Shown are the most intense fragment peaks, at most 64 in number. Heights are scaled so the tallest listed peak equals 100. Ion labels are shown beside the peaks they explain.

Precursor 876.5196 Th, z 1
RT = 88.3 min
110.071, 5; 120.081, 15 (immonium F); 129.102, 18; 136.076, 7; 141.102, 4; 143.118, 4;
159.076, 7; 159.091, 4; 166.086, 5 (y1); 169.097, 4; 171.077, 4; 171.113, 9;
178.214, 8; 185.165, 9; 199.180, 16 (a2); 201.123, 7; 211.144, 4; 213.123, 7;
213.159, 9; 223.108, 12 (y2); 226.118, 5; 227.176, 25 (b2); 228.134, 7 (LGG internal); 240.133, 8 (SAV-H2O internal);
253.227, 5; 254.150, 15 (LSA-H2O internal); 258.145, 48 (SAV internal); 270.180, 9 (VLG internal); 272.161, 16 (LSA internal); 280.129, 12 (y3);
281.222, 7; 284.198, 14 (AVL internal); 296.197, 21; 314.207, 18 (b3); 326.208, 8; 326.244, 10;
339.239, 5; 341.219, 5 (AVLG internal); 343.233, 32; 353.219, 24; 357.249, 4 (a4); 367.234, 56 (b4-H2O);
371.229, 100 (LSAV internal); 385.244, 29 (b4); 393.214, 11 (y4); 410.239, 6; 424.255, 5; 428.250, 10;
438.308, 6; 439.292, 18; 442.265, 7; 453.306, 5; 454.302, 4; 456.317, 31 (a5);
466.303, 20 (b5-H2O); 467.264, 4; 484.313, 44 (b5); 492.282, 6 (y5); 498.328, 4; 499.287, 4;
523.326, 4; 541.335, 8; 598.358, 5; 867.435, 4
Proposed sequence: ILSAVLGGF - very strong
Modified residues: none
Molecular formula: C42H69N9O11
Theoretical neutral mass: 875.5117 Da
Mass error: +0.8 ppm
Cleavages seen: 7 of 8
From protein: Transmembrane protein 176A (TMEM176A, Q96HP8)

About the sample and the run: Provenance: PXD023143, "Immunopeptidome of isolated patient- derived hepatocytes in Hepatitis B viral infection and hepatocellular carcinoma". The sample was prepared from Homo sapiens. Experimental condition: extract: HLA-I bound peptides (immunoprecipitation). Keep in mind that nobody digested this sample with a protease before measuring it. Acquisition: HCD on Orbitrap Fusion Lumos.